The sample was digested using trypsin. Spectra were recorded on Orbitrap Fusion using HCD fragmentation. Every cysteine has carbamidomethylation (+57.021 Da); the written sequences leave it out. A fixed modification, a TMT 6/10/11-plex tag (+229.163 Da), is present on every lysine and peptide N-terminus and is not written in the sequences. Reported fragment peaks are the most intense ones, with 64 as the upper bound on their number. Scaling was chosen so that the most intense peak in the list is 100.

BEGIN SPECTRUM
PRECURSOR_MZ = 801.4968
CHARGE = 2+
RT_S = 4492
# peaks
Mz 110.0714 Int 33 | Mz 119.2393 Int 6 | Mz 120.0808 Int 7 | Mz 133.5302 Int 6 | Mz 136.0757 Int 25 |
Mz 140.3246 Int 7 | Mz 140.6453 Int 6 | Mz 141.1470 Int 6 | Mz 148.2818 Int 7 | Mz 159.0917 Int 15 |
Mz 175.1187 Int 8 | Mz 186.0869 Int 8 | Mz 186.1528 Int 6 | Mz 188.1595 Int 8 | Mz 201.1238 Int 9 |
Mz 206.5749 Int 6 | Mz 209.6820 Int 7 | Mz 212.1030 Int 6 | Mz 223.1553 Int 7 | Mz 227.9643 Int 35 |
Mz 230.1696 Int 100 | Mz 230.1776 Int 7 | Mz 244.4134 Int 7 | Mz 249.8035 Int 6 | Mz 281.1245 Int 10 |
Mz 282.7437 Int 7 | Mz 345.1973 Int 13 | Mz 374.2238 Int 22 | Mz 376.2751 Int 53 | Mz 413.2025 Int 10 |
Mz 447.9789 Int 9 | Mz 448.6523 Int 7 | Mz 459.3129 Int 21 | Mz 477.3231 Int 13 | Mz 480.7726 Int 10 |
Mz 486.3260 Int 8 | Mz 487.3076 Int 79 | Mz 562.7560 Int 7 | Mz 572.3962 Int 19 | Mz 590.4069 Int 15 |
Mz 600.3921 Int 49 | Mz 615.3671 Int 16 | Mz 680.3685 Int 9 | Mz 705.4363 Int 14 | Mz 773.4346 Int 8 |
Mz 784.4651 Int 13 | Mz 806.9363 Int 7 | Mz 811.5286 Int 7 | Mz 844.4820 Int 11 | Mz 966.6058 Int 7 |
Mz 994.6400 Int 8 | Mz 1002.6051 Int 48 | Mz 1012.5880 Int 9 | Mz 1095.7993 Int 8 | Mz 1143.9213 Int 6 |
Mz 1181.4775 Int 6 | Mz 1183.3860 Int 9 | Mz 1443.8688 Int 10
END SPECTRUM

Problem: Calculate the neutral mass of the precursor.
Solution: Evaluating 2 × (m/z − 1.00728) gives 1600.979 Da.

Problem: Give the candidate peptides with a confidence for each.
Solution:
  SGIIPSIDLTK	99%

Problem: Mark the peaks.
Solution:
ion	m/z
intact tag	230.1696
b3	487.3076
y1	376.2751
b4	600.3921
y7	1002.6051
b2	374.2238
a3	459.3129
y3-H2O	572.3962
y3	590.4069
y4	705.4363
y2	477.3231
internal PSID	413.2025
b8	1012.5880
internal SI	201.1238